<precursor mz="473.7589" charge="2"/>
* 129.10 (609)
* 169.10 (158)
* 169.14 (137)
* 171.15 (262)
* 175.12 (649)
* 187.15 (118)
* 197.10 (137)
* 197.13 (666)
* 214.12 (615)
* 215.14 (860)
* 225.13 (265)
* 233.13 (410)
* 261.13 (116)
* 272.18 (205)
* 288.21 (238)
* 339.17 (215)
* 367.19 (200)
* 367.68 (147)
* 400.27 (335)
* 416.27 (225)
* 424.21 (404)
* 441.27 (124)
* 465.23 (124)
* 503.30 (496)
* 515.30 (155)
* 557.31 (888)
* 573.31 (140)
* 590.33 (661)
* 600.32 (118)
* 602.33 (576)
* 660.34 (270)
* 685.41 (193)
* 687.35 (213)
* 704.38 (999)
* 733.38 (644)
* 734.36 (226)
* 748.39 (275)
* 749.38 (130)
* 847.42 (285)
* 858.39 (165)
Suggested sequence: ELNSSQIR (confidence 99%)
Molecular formula: C38H67N13O15; Theoretical neutral mass: 945.4880 Da; Error: +16.1 ppm; Matched intensity: 36%; Bond coverage: 6 of 7; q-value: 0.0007; Observed mass: 945.503 Da; Stretches of unproven order: E1-L2
Fragment assignments: 175.12 (y1), 215.14 (a2), 225.13 (b2-H2O), 288.21 (y2), 339.17 (b3-H2O), 416.27 (y3), 503.30 (y4), 573.31 (y5-NH3), 590.33 (y5), 687.35 (y6-NH3), 704.38 (y6)

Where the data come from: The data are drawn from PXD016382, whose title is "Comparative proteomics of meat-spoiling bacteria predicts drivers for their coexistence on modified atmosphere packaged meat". Sample conditions: material: bacterial cells; medium: meat simulation medium; time: exponential growth phase. Protease for the digest: trypsin. Instrument and fragmentation method: Q Exactive HF-X, HCD.